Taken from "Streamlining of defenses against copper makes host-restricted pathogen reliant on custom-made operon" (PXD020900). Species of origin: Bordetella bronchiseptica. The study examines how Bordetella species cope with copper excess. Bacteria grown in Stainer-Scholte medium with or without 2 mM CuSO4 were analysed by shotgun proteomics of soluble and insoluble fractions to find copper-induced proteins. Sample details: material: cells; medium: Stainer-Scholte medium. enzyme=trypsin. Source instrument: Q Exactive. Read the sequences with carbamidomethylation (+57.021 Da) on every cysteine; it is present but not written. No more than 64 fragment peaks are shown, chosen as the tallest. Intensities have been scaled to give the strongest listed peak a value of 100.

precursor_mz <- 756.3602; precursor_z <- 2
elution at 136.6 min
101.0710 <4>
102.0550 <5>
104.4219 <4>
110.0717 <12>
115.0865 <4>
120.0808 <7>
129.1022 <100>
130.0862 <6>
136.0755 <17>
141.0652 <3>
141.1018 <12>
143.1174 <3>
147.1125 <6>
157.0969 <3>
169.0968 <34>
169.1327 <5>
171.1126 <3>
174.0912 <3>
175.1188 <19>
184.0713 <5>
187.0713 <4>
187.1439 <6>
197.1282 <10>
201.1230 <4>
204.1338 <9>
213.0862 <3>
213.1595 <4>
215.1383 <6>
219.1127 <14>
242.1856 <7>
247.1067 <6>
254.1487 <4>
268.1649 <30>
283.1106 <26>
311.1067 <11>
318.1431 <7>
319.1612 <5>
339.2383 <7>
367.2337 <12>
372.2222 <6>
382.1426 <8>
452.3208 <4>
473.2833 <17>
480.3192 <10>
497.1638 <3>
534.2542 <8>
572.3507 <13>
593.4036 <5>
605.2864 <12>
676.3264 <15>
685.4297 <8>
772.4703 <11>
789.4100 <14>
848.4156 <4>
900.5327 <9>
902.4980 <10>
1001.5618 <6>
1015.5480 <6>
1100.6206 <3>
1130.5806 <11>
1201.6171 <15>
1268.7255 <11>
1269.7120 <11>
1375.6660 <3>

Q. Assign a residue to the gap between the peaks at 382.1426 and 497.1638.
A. Difference 115.0212, in line with aspartate (D) (residue mass 115.0269).

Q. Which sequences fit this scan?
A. M[+15.9949]YADDQSIVGGLAR
Certainty: high, 99%
Close rivals: -

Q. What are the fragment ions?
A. 283.1106 is a2 | 175.1188 is y1 | 136.0755 is Imm-Y | 473.2833 is y5 | 1201.6171 is y12 | 572.3507 is y6 | 1130.5806 is y11 | 772.4703 is y8 | 311.1067 is b2 | 900.5327 is y9 | 685.4297 is y7 | 382.1426 is b3 | 318.1431 is b3-CH4SO | 247.1067 is b2-CH4SO | 1015.5480 is y10 | 101.0710 is Imm-Q | 497.1638 is b4
Probable co-eluting peptide: LKPAVVLLAAGSADGK (2+), giving 147.1125 is y1 | 204.1338 is y2 | 242.1856 is b2 | 319.1612 is y3 | 339.2383 is b3 | 534.2542 is y6 | 605.2864 is y7 | 676.3264 is y8 | 789.4100 is y9 | 902.4980 is y10 | 1001.5618 is y11 | 1268.7255 is y14